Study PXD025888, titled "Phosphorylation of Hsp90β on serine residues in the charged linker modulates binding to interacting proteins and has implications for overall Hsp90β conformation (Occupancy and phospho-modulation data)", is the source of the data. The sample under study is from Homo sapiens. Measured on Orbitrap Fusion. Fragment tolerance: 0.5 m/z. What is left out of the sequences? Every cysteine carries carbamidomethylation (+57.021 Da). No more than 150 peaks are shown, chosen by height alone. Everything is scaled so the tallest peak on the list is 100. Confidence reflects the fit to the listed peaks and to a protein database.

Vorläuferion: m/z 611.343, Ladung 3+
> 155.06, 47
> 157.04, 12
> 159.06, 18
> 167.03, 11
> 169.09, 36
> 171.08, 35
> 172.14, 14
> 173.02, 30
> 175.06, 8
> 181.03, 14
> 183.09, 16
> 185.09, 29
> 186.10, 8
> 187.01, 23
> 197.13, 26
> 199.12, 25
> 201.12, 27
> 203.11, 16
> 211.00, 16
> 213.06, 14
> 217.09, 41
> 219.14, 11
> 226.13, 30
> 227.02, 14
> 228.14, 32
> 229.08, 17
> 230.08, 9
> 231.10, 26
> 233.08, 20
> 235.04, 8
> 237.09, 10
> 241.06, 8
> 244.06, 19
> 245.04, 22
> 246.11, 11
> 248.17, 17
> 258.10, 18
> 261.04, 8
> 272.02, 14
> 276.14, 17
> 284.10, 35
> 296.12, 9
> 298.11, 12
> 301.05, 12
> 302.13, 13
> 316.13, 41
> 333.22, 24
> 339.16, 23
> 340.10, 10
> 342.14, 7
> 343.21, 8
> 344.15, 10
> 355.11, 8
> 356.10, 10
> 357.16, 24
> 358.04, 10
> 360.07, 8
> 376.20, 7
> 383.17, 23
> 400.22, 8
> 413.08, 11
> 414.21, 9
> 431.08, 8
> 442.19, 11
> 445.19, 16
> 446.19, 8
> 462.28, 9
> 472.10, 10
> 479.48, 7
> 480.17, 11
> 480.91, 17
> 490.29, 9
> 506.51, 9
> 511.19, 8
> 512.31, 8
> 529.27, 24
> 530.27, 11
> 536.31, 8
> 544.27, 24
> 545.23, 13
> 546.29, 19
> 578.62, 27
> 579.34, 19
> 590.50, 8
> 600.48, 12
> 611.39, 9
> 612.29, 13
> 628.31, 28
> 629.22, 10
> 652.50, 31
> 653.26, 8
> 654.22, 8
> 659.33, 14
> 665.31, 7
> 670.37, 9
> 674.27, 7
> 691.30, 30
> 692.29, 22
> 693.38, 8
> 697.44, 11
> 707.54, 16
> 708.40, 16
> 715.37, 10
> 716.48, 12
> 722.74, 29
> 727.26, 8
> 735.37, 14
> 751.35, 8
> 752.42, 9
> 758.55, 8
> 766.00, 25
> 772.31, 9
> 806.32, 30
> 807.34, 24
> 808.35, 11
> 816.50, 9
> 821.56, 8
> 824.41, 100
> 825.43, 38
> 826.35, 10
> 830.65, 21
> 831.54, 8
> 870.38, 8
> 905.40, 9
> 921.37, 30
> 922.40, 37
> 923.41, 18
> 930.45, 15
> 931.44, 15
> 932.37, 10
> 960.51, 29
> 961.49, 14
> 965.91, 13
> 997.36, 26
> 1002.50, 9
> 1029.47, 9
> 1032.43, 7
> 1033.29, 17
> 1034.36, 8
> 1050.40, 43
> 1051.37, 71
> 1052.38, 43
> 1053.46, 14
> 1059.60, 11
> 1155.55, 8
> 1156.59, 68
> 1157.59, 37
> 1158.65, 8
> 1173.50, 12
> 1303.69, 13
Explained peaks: 155.06 y1 | 173.02 b2 | 226.13 y2 | 284.10 b3-H2O | 302.13 b3 | 355.11 y3 | 383.17 b4-H2O | 442.19 y4 | 480.91 y9 2+ | 529.27 y5 | 628.31 y6 | 629.22 y6 isotope | 652.50 y12 2+ or b12 2+ | 716.48 y13 2+ | 727.26 y7 | 766.00 y14 2+ | 824.41 y8 | 825.43 y8 isotope | 830.65 y15 2+ or b16-H2O 2+ | 960.51 y9 | 961.49 y9 isotope | 1059.60 y10 | 1156.59 y11 | 1157.59 y11 isotope | 1303.69 y12 or b12
Putative peptide: ATEVQFPVK(+8.01)PVVSSEAK(+8.01), probability 99%
Mods: a heavy SILAC label on K9 and a heavy SILAC label on K17 | Elemental formula: C70[13C]12H134N16[15N]4O26 | Calculated mass: 1831.0062 Da | Share of listed intensity explained: 26% | Backbone bonds with an ion: 14 of 16 | Protein match: Serine/threonine-protein kinase tousled-like 1 (TLK1, Q9UKI8) | Location: 692-708 | Residues whose order the peaks leave open: A1-T2, Q5-F6